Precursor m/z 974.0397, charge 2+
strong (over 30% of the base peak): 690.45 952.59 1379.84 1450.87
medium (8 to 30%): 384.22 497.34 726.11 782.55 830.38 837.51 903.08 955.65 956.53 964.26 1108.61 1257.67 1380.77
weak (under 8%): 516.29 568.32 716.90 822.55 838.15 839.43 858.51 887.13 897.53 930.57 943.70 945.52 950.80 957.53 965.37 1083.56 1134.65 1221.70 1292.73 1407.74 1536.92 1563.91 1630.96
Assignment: [Carbamyl]-VIQIAPQADAQTHTIAVK (confidence 40%) / something unlisted (confidence 60%)
What each peak is:
m/z 897.53: y8+
m/z 1083.56: y10+
m/z 1379.84: y13+
m/z 690.45: y13++
m/z 1450.87: y14+
m/z 726.11: y14++
m/z 1563.91: y15+
m/z 782.55: y15++
m/z 903.08: y17++
m/z 384.22: b3+
m/z 497.34: b4+
m/z 568.32: b5+
m/z 1630.96: b15+
m/z 716.90: y14-H2O++
m/z 837.51: y16-H2O++
m/z 1380.77: y13+ M+1

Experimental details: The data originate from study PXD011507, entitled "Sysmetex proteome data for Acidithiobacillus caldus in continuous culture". This one is from Acidithiobacillus caldus. Sample conditions: strain: DSM 8584; genome: GCF_000175575.2; setting: axenic continuous culture, 38 °C; medium: Mackintosh basal salt medium with 5 mM potassium tetrathionate, pH 2.0. Digested with trypsin. MS2 spectra: CID, acquired on LTQ Orbitrap Elite. Fragment m/z values are accurate only to about 0.5.